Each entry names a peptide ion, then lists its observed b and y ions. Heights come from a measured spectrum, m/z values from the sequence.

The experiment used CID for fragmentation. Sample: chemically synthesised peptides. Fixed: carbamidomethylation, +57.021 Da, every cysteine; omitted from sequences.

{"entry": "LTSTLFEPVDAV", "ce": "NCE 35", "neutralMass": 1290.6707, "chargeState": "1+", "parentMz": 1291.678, "masses": [403.219, 500.271, 516.303, 629.314, 663.371, 776.383, 792.414, 889.467, 988.535, 990.514, 1077.546, 1103.562, 1174.599], "heights": [4, 90, 2, 30, 4, 20, 62, 16, 53, 6, 11, 67, 100], "ann": ["y4", "y5", "b5", "y6", "b6", "y7", "b7", "y8", "b9", "y9", "y10", "b10", "b11"]}

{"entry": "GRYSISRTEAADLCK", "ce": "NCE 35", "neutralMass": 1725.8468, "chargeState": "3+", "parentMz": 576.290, "masses": [189.100, 214.130, 289.158, 307.143, 339.168, 377.193, 410.725, 420.228, 454.213, 461.249, 464.225, 525.770, 532.264, 535.254, 561.289, 596.807, 606.292, 632.322, 654.321, 664.341, 675.838, 677.329, 710.863, 757.369, 790.878, 806.371, 820.442, 835.420, 907.419, 921.490, 1050.533, 1307.634, 1350.668, 1420.718], "heights": [1, 1, 1, 6, 1, 1, 4, 22, 1, 1, 1, 9, 1, 2, 4, 4, 3, 3, 100, 1, 3, 5, 45, 9, 41, 2, 1, 1, 2, 1, 1, 1, 1, 1], "ann": ["b3^2", "b2", "b5^2", "y2", "y6^2", "b3", "b7^2", "y3", "y8^2", "b8^2", "b4", "b9^2", "y9^2", "y4", "b10^2", "b11^2", "y5", "y11^2", "b12^2", "b6", "y12^2", "y6", "b13^2", "y13^2", "b14^2", "y7", "b7", "y14^2", "y8", "b8", "b9", "b12", "y12", "b13"]}

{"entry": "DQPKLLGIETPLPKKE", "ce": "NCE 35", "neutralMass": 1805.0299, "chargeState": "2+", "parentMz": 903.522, "masses": [276.155, 341.146, 404.250, 433.261, 469.241, 471.269, 497.782, 501.303, 548.306, 556.322, 582.325, 614.387, 653.374, 669.406, 695.409, 701.901, 711.440, 733.453, 752.430, 765.948, 781.979, 812.488, 829.996, 846.009, 865.514, 941.530, 994.557, 1054.614, 1095.604, 1111.636, 1192.657, 1224.720, 1305.741, 1337.804, 1402.794, 1465.899, 1530.889, 1562.952, 1658.984], "heights": [3, 2, 3, 1, 2, 6, 3, 31, 1, 41, 13, 3, 38, 6, 8, 18, 17, 8, 8, 4, 100, 22, 54, 41, 7, 13, 7, 7, 7, 46, 1, 27, 19, 16, 12, 3, 6, 6, 1], "ann": ["y2", "b3", "y3", "b8^2", "b4", "y8^2", "b9^2", "y4", "b10^2", "y10^2", "b5", "y5", "b12^2", "y12^2", "b6", "b13^2", "y6", "y13^2", "b7", "b14^2", "y14^2", "y7", "b15^2", "y15^2", "b8", "y8", "b9", "y9", "b10", "y10", "b11", "y11", "b12", "y12", "b13", "y13", "b14", "y14", "b15"]}

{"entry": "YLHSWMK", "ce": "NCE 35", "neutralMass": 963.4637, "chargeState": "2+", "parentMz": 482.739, "masses": [147.113, 251.126, 276.136, 277.155, 278.153, 344.665, 401.207, 409.686, 414.214, 464.233, 501.246, 551.265, 687.325, 688.324, 801.408, 818.365], "heights": [2, 1, 1, 14, 4, 100, 14, 1, 15, 7, 2, 27, 3, 83, 5, 13], "ann": ["y1", "b4^2", "y4^2", "b2", "y2", "y5^2", "y6^2", "b6^2", "b3", "y3", "b4", "y4", "b5", "y5", "y6", "b6"]}

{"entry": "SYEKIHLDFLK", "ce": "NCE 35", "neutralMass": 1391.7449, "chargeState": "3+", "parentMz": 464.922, "masses": [147.113, 251.103, 254.624, 260.197, 311.166, 318.192, 379.695, 380.145, 386.721, 407.265, 436.237, 443.263, 493.751, 507.311, 508.240, 522.292, 567.285, 571.832, 621.324, 623.827, 635.376, 653.364, 758.383, 772.435, 871.467, 885.519, 986.494, 1013.614, 1133.563, 1142.657], "heights": [2, 10, 1, 1, 1, 1, 5, 2, 4, 8, 15, 3, 6, 15, 5, 7, 5, 100, 3, 5, 12, 7, 2, 5, 1, 4, 1, 1, 1, 1], "ann": ["y1", "b2", "b4^2", "y2", "b5^2", "y5^2", "b6^2", "b3", "y6^2", "y3", "b7^2", "y7^2", "b8^2", "y8^2", "b4", "y4", "b9^2", "y9^2", "b5", "b10^2", "y5", "y10^2", "b6", "y6", "b7", "y7", "b8", "y8", "b9", "y9"]}

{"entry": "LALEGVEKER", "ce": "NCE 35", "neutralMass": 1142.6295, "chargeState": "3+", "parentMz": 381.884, "masses": [175.119, 185.128, 216.632, 281.153, 298.213, 304.162, 359.198, 423.719, 427.255, 432.257, 480.261, 484.277, 485.266, 515.780, 561.299, 583.345, 660.367, 712.388, 717.389, 846.432], "heights": [2, 13, 1, 1, 1, 1, 4, 7, 1, 1, 100, 1, 1, 37, 1, 1, 1, 1, 1, 1], "ann": ["y1", "b2", "y3^2", "y4^2", "b3", "y2", "y6^2", "y7^2", "b4", "y3", "y8^2", "b5", "b9^2", "y9^2", "y4", "b6", "y5", "b7", "y6", "y7"]}

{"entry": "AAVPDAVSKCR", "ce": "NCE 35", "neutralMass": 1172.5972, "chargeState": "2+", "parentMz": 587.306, "masses": [175.119, 242.150, 325.176, 335.150, 339.203, 360.695, 418.208, 420.235, 454.230, 463.245, 466.735, 500.250, 516.269, 525.267, 550.277, 624.335, 649.345, 711.367, 720.382, 835.409, 839.462, 932.462, 999.493, 1031.530, 1102.567], "heights": [1, 2, 1, 1, 1, 5, 1, 1, 1, 1, 100, 1, 16, 2, 7, 1, 3, 1, 5, 2, 1, 27, 1, 1, 1], "ann": ["y1", "b3", "y5^2", "y2", "b4", "y6^2", "y7^2", "b9^2", "b5", "y3", "y8^2", "b10^2", "y9^2", "b6", "y4", "b7", "y5", "b8", "y6", "y7", "b9", "y8", "b10", "y9", "y10"]}